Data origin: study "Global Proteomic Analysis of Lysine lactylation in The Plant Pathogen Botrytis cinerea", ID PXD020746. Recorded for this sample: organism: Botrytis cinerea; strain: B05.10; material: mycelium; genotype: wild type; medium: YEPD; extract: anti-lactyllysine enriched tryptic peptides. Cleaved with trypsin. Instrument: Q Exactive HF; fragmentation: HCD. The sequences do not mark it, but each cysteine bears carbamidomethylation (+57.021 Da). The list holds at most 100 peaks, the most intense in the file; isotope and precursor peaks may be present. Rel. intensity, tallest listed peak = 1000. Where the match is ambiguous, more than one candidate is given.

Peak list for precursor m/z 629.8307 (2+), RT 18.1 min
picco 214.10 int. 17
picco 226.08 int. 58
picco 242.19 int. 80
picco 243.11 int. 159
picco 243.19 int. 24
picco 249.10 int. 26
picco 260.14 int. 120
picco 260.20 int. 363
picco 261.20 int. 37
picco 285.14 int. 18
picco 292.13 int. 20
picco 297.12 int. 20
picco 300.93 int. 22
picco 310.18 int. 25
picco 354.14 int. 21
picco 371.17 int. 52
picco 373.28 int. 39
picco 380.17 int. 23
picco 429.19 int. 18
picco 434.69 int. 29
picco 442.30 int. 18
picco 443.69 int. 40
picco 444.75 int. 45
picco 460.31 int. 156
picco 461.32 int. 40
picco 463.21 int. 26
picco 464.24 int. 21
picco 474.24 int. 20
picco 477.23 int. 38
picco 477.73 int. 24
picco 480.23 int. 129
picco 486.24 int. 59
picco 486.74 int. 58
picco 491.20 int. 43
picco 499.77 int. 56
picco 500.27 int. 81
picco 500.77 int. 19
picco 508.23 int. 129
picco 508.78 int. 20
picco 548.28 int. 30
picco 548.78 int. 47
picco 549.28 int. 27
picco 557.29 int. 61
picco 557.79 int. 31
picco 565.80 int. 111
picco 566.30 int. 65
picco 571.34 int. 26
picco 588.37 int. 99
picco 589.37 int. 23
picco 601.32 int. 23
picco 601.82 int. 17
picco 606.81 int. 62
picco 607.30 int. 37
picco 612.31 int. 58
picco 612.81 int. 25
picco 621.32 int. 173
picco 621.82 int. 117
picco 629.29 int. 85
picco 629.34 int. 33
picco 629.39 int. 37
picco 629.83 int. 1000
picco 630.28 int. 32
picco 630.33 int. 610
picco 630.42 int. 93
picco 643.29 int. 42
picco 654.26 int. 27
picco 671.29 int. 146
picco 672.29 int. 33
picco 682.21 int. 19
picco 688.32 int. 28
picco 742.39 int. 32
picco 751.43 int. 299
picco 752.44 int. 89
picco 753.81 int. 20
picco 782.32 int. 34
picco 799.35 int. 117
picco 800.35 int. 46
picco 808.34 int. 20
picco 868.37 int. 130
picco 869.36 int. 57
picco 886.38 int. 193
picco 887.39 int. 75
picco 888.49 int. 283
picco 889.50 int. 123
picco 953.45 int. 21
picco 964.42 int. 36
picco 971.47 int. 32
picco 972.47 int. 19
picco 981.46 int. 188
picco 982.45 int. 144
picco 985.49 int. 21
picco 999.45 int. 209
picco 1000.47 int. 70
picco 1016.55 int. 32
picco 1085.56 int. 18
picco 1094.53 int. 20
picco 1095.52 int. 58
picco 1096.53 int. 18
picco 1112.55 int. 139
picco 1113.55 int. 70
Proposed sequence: GANQHYQSILK (confident)
Mods: none
Calculated mass: 1257.6466 Da
Error: +0.2 ppm
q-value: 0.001
Residues whose order the peaks leave open: none
Explained peaks:
mz,ion
260.20,y(2)
373.28,y(3)
460.31,y(4)
588.37,y(5)
751.43,y(6)
888.49,y(7)
444.75,y(7)(2+)
1016.55,y(8)
508.78,y(8)(2+)
565.80,y(9)(2+)
601.32,y(10)(2+)
243.11,b(3)
371.17,b(4)
508.23,b(5)
671.29,b(6)
799.35,b(7)
886.38,b(8)
443.69,b(8)(2+)
999.45,b(9)
1112.55,b(10)
242.19,y(2)-18
442.30,y(4)-18
571.34,y(5)-17
499.77,y(8)-18(2+)
500.27,y(8)-17(2+)
557.29,y(9)-17(2+)
226.08,b(3)-17
354.14,b(4)-17
491.20,b(5)-17
654.26,b(6)-17
782.32,b(7)-17
868.37,b(8)-18
434.69,b(8)-18(2+)
981.46,b(9)-18
1094.53,b(10)-18
1095.52,b(10)-17
480.23,a(5)
643.29,a(6)
971.47,a(9)
621.32,prec-17(2+)
629.83,prec(2+)
292.13,int YQ
380.17,int NQH
429.19,int QHY
243.19,y(2)-18 isotope
261.20,y(2) isotope
461.32,y(4) isotope
500.77,y(8)-17(2+) isotope
557.79,y(9)-17(2+) isotope
566.30,y(9)(2+) isotope
589.37,y(5) isotope
621.82,prec-17(2+) isotope
630.33,prec(2+) isotope
672.29,b(6) isotope
752.44,y(6) isotope
800.35,b(7) isotope
887.39,b(8) isotope
889.50,y(7) isotope
972.47,a(9) isotope
982.45,b(9)-18 isotope
1000.47,b(9) isotope
1096.53,b(10)-17 isotope
1113.55,b(10) isotope